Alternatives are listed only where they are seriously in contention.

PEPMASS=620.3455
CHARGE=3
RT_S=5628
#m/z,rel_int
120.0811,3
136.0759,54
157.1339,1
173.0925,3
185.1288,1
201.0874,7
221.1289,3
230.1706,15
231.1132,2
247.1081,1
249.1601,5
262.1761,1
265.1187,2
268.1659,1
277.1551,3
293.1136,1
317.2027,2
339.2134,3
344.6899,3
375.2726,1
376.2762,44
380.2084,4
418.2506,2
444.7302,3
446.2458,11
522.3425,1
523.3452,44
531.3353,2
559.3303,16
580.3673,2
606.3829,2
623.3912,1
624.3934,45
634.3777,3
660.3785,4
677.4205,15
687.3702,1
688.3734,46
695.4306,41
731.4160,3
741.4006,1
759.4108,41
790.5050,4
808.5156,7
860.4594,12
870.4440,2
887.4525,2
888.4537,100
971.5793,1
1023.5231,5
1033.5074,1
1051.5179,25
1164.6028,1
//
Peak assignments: [(888.4537, "b6"), (136.0759, "imm(Y)"), (688.3734, "b4"), (624.3934, "y3"), (376.2762, "y1"), (523.3452, "y2"), (759.4108, "b5"), (695.4306, "y4"), (1051.5179, "b7"), (559.3303, "b3"), (677.4205, "y4-H2O"), (230.1706, "intact tag"), (860.4594, "a6"), (446.2458, "b2"), (808.5156, "y5"), (201.0874, "internal-EA"), (1023.5231, "a7"), (249.1601, "internal-YL-CO"), (790.5050, "y5-H2O"), (660.3785, "a4"), (339.2134, "y4-H2O++"), (731.4160, "a5"), (120.0811, "imm(F)"), (173.0925, "internal-AT"), (277.1551, "internal-YL"), (606.3829, "y3-H2O"), (870.4440, "b6-H2O"), (531.3353, "a3"), (317.2027, "b1"), (418.2506, "a2"), (265.1187, "internal-EY-CO"), (1164.6028, "b8"), (185.1288, "internal-LA"), (262.1761, "y2++"), (741.4006, "b5-H2O"), (157.1339, "internal-LA-CO"), (971.5793, "y6"), (1033.5074, "b7-H2O"), (293.1136, "internal-EY")]
Likeliest peptide: (tmt)-SELEAEYLATFK(tmt) (0.99)
Molecular formula: C80[13C]8H137N15[15N]2O26; Calculated mass: 1858.0130 Da; Precursor error: +0.9 ppm; Source protein: Sorting nexin 6, isoform B (Snx6, M9NDI3); Neutral mass: 1858.015 Da

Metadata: The sample originates from Drosophila melanogaster. Conditions of this sample: run type: fraction series; strain: w1118; material: thorax (skeletal muscle), male; mixed conditions: age 1 week and 8 weeks; fraction: 14. Protein cleavage by trypsin. Spectra were acquired by HCD fragmentation; the instrument was Orbitrap Fusion.